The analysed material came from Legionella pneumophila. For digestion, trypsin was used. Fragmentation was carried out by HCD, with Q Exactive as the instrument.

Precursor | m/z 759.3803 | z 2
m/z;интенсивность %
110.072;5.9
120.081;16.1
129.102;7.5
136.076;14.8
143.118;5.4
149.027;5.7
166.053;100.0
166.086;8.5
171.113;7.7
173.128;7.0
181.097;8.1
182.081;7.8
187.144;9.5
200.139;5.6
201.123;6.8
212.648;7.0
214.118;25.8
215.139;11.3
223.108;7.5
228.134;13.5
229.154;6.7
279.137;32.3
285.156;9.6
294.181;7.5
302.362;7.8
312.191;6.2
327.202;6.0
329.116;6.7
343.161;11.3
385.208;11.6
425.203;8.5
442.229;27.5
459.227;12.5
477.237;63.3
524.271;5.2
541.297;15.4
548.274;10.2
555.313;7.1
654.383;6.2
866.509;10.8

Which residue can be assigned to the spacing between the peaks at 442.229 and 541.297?
That is a gap of 99.068, so it matches valine (V) (residue mass 99.068).

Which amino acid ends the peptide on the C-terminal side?
Methionine, i.e. M.

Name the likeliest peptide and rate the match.
VNLDVINSDAPTLM[Oxidation]
Conf.: near certain, 99%
Other contenders: n/a

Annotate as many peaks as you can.
166.053	y1
200.139	internal-NL-CO
214.118	b2
215.139	y2-CH4SO
228.134	internal-NL
279.137	y2
294.181	internal-PTL-H2O
312.191	internal-PTL
327.202	b3
343.161	internal-NLD
425.203	b4-NH3
442.229	b4
459.227	y4-H2O
477.237	y4
524.271	b5-NH3
541.297	b5
548.274	y5
654.383	b6

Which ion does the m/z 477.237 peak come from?
Peak at m/z 477.237, assigned y4: the last 4 residues (PTLM), charge 1+.

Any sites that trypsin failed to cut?
Count: 0.

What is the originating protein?
Type IV pilus assembly protein PilM (pilM, A0A4T1VG56), residues 330 to 343 (other genes whose proteins hold it: 2).

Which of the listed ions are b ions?
b2, b3, b4, b5 and b6.